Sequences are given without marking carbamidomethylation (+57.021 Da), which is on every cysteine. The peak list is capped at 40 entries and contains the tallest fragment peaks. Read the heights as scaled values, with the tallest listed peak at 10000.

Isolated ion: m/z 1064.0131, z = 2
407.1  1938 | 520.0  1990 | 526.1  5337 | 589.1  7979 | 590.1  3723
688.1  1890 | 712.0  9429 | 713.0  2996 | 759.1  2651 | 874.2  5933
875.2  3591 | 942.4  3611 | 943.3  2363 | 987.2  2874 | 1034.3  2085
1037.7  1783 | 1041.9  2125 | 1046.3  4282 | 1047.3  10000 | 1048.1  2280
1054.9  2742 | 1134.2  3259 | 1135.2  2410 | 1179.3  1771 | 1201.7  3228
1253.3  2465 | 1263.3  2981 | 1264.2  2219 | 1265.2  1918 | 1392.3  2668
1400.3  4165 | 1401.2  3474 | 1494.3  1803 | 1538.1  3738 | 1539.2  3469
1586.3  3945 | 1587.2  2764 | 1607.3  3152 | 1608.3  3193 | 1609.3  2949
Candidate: DQYLNTEEFLDAVAEELK
Match confidence: near certain
Modifications: none; Theoretical neutral mass: 2126.0055 Da; Precursor mass error: +2.9 ppm; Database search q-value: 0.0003; Precursor neutral mass: 2126.012 Da; Residues the ladder does not order: D1-Q2, N5-T6, A14-K18
Annotation:
407.1  1938 (b3) | 520.0  1990 (b4) | 526.1  5337 (none) | 589.1  7979 (y5) | 590.1  3723 (y5 13C)
688.1  1890 (y6) | 712.0  9429 (none) | 713.0  2996 (none) | 759.1  2651 (y7) | 874.2  5933 (y8)
875.2  3591 (y8 13C) | 942.4  3611 (y16^2) | 943.3  2363 (none) | 987.2  2874 (y9) | 1034.3  2085 (none)
1037.7  1783 (none) | 1041.9  2125 (none) | 1046.3  4282 (none) | 1047.3  10000 (none) | 1048.1  2280 (none)
1054.9  2742 (precursor-H2O^2) | 1134.2  3259 (y10) | 1135.2  2410 (y10 13C) | 1179.3  1771 (none) | 1201.7  3228 (none)
1253.3  2465 (b10) | 1263.3  2981 (y11) | 1264.2  2219 (y11 13C) | 1265.2  1918 (none) | 1392.3  2668 (y12)
1400.3  4165 (none) | 1401.2  3474 (none) | 1494.3  1803 (none) | 1538.1  3738 (none) | 1539.2  3469 (none)
1586.3  3945 (none) | 1587.2  2764 (none) | 1607.3  3152 (none) | 1608.3  3193 (none) | 1609.3  2949 (none)

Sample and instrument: The protease used was trypsin. Ion dissociation was performed by CID. Fragment m/z values are accurate only to about 0.5.